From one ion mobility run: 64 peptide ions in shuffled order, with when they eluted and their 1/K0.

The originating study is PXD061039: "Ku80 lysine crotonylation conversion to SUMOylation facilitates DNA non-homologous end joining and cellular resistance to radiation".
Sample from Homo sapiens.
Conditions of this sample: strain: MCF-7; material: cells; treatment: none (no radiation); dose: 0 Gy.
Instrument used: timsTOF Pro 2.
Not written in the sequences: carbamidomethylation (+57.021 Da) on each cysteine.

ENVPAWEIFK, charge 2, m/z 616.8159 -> 1/K0 0.926, RT 54.3 min
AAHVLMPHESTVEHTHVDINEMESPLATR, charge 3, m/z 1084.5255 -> 1/K0 1.120, RT 36.5 min
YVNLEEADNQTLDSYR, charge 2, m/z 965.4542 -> 1/K0 1.142, RT 39.0 min
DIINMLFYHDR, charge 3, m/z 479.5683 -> 1/K0 0.789, RT 66.5 min
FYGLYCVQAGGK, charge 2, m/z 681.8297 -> 1/K0 0.963, RT 36.3 min
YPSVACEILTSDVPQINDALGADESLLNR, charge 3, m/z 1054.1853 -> 1/K0 1.070, RT 82.4 min
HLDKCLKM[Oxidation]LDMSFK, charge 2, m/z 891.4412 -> 1/K0 1.108, RT 49.9 min
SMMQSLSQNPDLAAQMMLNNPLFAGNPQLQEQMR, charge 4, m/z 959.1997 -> 1/K0 1.092, RT 84.0 min
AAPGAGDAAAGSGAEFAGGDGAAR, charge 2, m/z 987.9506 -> 1/K0 1.145, RT 17.9 min
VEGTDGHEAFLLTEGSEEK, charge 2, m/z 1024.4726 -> 1/K0 1.186, RT 30.7 min
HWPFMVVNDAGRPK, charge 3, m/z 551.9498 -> 1/K0 0.879, RT 32.3 min
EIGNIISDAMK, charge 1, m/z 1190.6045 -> 1/K0 1.016, RT 44.4 min
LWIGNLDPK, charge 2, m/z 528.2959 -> 1/K0 0.886, RT 44.7 min
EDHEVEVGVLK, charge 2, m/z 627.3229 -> 1/K0 0.958, RT 17.5 min
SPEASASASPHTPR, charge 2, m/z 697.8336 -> 1/K0 1.031, RT 5.3 min
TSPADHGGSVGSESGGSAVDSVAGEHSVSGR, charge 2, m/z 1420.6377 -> 1/K0 1.282, RT 13.8 min
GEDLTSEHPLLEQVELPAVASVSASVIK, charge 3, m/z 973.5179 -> 1/K0 0.997, RT 77.6 min
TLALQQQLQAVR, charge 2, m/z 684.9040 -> 1/K0 0.982, RT 37.5 min
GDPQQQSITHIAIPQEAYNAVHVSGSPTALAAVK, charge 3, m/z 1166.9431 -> 1/K0 1.251, RT 58.1 min
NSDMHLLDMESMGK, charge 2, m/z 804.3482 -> 1/K0 1.066, RT 38.3 min
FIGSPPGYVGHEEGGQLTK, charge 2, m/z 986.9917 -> 1/K0 1.190, RT 26.7 min
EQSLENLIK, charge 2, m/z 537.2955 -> 1/K0 0.884, RT 33.5 min
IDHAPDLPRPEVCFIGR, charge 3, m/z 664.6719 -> 1/K0 0.855, RT 42.6 min
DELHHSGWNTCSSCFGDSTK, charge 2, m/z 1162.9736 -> 1/K0 1.220, RT 17.7 min
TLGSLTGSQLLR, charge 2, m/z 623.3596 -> 1/K0 0.963, RT 39.9 min
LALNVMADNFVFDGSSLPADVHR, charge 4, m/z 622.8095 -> 1/K0 0.915, RT 75.4 min
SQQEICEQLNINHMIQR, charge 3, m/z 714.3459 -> 1/K0 0.965, RT 39.9 min
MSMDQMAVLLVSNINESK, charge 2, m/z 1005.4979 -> 1/K0 1.205, RT 80.8 min
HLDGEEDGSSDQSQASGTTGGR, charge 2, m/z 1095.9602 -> 1/K0 1.167, RT 5.6 min
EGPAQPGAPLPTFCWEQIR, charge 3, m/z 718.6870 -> 1/K0 0.895, RT 66.8 min
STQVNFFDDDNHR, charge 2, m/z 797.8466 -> 1/K0 1.047, RT 21.9 min
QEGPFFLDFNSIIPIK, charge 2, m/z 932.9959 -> 1/K0 1.152, RT 86.2 min
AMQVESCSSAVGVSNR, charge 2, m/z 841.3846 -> 1/K0 1.074, RT 15.5 min
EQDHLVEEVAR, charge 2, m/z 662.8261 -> 1/K0 0.958, RT 12.9 min
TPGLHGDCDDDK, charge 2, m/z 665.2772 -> 1/K0 0.941, RT 2.1 min
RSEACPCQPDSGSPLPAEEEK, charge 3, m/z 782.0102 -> 1/K0 0.907, RT 13.3 min
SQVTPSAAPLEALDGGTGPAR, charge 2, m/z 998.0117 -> 1/K0 1.178, RT 45.3 min
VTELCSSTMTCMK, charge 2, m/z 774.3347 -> 1/K0 1.050, RT 22.8 min
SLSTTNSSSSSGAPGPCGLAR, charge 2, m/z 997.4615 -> 1/K0 1.161, RT 17.3 min
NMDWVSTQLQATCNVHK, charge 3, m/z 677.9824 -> 1/K0 0.923, RT 38.7 min
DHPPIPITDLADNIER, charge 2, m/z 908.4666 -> 1/K0 1.108, RT 54.7 min
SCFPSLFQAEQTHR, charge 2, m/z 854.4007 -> 1/K0 1.085, RT 37.4 min
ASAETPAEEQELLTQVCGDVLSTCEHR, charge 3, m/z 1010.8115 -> 1/K0 1.136, RT 63.0 min
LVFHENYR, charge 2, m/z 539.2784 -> 1/K0 0.903, RT 11.0 min
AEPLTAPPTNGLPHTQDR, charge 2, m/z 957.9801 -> 1/K0 1.155, RT 25.5 min
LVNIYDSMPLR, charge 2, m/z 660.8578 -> 1/K0 0.971, RT 52.2 min
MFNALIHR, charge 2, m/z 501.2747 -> 1/K0 0.862, RT 22.1 min
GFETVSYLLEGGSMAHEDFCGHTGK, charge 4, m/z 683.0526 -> 1/K0 0.919, RT 58.0 min
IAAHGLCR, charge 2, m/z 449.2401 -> 1/K0 0.815, RT 0.4 min
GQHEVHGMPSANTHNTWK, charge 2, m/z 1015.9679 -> 1/K0 1.166, RT 6.5 min
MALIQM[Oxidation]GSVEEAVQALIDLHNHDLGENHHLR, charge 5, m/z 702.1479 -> 1/K0 0.926, RT 73.8 min
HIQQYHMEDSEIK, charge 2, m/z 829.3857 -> 1/K0 1.089, RT 8.7 min
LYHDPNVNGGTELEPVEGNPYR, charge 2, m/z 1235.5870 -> 1/K0 1.268, RT 32.3 min
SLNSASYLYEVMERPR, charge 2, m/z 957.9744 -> 1/K0 1.220, RT 48.6 min
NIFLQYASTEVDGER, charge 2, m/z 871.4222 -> 1/K0 1.089, RT 52.8 min
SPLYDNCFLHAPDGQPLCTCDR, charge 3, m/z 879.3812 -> 1/K0 0.968, RT 48.9 min
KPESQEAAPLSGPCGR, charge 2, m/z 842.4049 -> 1/K0 1.072, RT 7.7 min
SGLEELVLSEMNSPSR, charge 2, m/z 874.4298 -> 1/K0 1.101, RT 66.0 min
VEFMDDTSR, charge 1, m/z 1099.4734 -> 1/K0 1.110, RT 17.9 min
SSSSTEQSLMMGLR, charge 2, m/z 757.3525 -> 1/K0 1.024, RT 36.3 min
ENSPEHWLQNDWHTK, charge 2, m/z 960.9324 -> 1/K0 1.125, RT 28.4 min
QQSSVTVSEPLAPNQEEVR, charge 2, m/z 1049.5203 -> 1/K0 1.183, RT 29.7 min
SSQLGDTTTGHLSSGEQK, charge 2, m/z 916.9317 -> 1/K0 1.143, RT 7.7 min
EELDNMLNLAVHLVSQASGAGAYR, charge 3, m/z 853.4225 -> 1/K0 0.999, RT 86.6 min